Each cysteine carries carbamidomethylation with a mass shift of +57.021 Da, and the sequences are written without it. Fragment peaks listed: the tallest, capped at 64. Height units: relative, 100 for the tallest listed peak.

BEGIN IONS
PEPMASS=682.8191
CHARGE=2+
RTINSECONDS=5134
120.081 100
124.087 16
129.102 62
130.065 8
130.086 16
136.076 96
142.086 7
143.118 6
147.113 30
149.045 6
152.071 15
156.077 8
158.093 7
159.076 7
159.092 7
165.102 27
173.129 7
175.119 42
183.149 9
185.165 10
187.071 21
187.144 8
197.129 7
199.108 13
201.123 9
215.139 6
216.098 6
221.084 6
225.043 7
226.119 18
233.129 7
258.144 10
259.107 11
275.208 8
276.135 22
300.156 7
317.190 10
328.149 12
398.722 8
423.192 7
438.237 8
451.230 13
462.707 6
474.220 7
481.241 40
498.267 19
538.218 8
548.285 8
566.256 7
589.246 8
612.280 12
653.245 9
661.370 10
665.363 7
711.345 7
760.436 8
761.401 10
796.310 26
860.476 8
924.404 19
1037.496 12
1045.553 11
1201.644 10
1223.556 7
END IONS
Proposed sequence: (+42.01)-VGELKDDDFER
Reliability: fairly confident
Other possibilities: nothing close
Modified residues: acetylation on the N-terminus; Calculated mass: 1363.6256 Da; Precursor error: -1.4 ppm; Explained intensity: 30%; Cleavages seen: 8 of 10; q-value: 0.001; Protein: Dual specificity mitogen-activated protein kinase kinase 2 (MAP2K2, P36507); Neutral mass: 1363.624 Da; Residues the ladder does not order: F9-E10
Ions assigned: [(120.081, "imm. F"), (175.119, "y1"), (796.310, "y6"), (924.404, "y7"), (199.108, "b2"), (451.230, "y3"), (612.280, "y10^2+"), (328.149, "b3"), (1037.496, "y8"), (300.156, "a3"), (566.256, "y4"), (158.093, "y1-17"), (142.086, "b1"), (1223.556, "y10"), (462.707, "y7^2+")]

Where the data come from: The origin of the sample is Homo sapiens. Conditions of this sample: strain: MOLM-14; material: cells; genotype: NRAS G12C; extract: multiplexed kinase inhibitor bead enrichment. Protease: trypsin. Fragment spectra were generated by HCD and measured on Q Exactive HF.